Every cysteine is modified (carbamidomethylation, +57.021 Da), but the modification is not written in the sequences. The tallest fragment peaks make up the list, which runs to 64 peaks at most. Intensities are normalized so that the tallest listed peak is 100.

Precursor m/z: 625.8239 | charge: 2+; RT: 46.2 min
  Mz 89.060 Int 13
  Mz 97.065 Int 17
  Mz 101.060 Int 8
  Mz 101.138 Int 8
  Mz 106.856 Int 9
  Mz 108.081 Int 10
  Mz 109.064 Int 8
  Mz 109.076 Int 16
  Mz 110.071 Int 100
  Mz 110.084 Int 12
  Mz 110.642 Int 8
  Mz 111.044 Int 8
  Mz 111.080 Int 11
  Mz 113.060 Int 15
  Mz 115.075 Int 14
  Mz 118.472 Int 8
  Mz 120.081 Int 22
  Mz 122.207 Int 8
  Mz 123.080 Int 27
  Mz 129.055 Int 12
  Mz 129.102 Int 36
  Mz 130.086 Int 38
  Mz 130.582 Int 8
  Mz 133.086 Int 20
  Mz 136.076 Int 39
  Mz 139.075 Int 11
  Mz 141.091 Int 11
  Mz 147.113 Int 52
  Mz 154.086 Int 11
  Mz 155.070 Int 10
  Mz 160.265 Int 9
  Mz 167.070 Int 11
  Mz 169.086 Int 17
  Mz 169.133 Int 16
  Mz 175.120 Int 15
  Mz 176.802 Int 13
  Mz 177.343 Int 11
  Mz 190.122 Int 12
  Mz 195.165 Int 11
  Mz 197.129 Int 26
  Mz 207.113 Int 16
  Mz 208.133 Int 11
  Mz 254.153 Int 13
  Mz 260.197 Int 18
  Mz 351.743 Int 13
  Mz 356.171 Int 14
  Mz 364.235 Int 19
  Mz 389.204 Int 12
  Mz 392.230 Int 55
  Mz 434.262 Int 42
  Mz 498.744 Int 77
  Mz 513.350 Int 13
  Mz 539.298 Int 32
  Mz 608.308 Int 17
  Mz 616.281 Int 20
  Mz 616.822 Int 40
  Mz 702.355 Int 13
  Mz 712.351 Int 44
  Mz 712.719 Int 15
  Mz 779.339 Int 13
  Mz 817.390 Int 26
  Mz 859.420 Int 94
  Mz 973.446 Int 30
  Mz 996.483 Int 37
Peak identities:
147.113: y1 +K
260.197: y2 +I
434.262: y4 +SS
712.351: y6 +YD
859.420: y7 +F
996.483: y8 +H
498.744: y8^2+
392.230: b3 +[Formyl]-LLH
539.298: b4 +F
702.355: b5 +Y
817.390: b6 +D
129.102: y1-18
130.086: y1-17
973.446: b8-18
364.235: a3
616.822: prec-18^2+
110.071: imm H
120.081: imm F
136.076: imm Y
Peptide call: [Formyl]-LLHFYDSSIK, probability 0.85
Modified residues: formylation on the N-terminus | Calculated monoisotopic mass: 1249.6343 Da | Error: -0.8 ppm | Explained intensity: 58% | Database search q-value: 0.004 | Precursor neutral mass: 1249.633 Da

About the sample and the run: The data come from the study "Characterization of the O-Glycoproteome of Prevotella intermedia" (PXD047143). Sample from Prevotella intermedia ATCC 25611 = DSM 20706. Sample details: strain: ATCC 25611. The protein sample was treated with trypsin for digestion. Instrument: Orbitrap Fusion Lumos.